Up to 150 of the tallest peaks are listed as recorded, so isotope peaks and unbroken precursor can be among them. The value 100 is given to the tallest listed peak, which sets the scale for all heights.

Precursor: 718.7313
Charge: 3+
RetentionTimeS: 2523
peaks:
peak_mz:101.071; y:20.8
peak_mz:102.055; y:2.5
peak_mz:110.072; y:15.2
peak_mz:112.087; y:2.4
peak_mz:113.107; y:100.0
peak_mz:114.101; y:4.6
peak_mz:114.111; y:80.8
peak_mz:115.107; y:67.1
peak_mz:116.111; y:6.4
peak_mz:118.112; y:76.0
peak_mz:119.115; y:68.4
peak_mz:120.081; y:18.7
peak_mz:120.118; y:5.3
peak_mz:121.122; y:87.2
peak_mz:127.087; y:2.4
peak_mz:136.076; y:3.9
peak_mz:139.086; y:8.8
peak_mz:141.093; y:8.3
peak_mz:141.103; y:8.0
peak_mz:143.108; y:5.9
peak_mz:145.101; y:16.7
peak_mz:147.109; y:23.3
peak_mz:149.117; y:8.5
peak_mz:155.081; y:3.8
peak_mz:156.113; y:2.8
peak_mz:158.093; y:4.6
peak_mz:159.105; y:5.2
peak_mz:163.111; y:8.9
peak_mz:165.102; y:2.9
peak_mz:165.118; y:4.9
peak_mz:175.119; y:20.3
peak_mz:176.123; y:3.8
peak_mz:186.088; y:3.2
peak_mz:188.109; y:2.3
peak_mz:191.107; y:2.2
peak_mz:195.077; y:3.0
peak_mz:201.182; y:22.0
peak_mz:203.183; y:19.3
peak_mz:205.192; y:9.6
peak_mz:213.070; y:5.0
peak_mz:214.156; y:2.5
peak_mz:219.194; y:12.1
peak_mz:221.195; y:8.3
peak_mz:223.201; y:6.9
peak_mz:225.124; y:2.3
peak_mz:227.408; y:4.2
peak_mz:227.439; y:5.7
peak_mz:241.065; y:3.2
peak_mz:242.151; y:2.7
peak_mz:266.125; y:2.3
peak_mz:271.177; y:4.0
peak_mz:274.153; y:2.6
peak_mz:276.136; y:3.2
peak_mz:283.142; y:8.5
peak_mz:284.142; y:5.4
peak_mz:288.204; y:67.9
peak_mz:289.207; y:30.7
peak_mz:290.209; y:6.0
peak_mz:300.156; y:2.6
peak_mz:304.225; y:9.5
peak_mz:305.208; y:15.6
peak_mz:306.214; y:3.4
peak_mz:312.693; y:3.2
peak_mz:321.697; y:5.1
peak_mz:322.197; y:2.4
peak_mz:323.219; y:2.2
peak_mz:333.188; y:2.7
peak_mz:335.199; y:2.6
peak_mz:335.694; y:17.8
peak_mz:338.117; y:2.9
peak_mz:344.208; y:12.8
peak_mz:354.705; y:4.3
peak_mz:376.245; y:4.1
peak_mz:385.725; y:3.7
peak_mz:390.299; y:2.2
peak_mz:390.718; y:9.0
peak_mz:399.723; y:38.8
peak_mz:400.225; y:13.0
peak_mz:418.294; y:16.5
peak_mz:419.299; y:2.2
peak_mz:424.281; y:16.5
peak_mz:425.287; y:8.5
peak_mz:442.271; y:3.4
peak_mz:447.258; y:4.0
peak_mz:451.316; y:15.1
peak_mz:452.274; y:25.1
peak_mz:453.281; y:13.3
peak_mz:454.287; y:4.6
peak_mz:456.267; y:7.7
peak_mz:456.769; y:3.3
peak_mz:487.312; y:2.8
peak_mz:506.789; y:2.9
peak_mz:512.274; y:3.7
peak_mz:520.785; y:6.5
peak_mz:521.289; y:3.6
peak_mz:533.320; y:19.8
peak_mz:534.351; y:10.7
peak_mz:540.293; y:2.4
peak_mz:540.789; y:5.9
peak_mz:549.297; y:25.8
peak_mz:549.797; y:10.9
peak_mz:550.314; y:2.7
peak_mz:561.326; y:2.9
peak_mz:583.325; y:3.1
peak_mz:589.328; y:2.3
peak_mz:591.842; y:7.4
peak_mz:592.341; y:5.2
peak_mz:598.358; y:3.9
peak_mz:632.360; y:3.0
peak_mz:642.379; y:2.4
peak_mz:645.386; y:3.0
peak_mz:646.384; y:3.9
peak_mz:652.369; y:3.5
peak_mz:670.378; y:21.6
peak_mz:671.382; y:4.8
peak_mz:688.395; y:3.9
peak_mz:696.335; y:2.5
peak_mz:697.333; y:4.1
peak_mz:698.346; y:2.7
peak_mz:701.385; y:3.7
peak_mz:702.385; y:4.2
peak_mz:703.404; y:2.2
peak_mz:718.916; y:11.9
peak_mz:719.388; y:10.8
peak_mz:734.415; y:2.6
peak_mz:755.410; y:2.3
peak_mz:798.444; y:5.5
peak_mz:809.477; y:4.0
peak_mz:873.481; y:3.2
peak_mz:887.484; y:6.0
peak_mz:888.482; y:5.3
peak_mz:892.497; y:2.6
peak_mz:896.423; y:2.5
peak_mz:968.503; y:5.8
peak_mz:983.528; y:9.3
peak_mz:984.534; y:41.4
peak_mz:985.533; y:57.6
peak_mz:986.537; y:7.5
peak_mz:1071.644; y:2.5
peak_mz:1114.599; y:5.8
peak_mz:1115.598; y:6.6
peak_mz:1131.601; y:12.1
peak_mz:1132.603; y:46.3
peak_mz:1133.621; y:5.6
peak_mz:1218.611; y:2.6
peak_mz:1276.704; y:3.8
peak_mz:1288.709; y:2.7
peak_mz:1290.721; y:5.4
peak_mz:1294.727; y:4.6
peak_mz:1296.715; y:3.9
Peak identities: imm(Q) (101.071), imm(E) (102.055), imm(H) (110.072), reporter (113.107), reporter (114.111), reporter (115.107), reporter (116.111), reporter (118.112), reporter (119.115), reporter (120.118), reporter (121.122), int. GLA (242.151), int. LEG (300.156), b3++ (335.694), a1 (390.299), b4-H2O++ (390.718), b4++ (399.723), b4++ isotope (400.225), b1 (418.294), b1 isotope (419.299), b5-H2O++ (447.258), y1 (451.316), b5++ (456.267), b5++ isotope (456.769), b6-NH3++ (512.274), b6++ (520.785), b6++ isotope (521.289), b2 (533.320), y2-CH4SO (534.351), b7-H2O++ (540.293), b7-NH3++ (540.789), b7++ (549.297), b7++ isotope (549.797), y2 (598.358), b9-H2O++ (632.360), a3 (642.379), b3-H2O (652.369), b3 (670.378), b3 isotope (671.382), b4 (798.444), y4-CH4SO (809.477), y4 (873.481), y7 (1114.599), y7 isotope (1115.598)
Putative IDs:
- [+304.2054]-LN[+0.9840]HQLEGLAFQM[+15.9949]K[+304.2054] [99%]
Modifications: an iTRAQ 8-plex tag on the N-terminus, deamidation on N2, oxidation on M12 and an iTRAQ 8-plex tag on K13
Formula: C82[13C]14H156N24[15N]2O27S
Matched intensity: 48%
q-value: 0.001
Observed mass: 2153.172 Da
Order not fixed by the main ion series: L8-A9, F10-Q11

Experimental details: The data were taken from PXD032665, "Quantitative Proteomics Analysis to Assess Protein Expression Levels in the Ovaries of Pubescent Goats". Organism: Capra hircus. The sample: strain: Anhui white goat; material: ovary; itraq mix: prepubertal and pubertal ovaries. Proteolysis was carried out with trypsin. These spectra were measured on Q Exactive HF.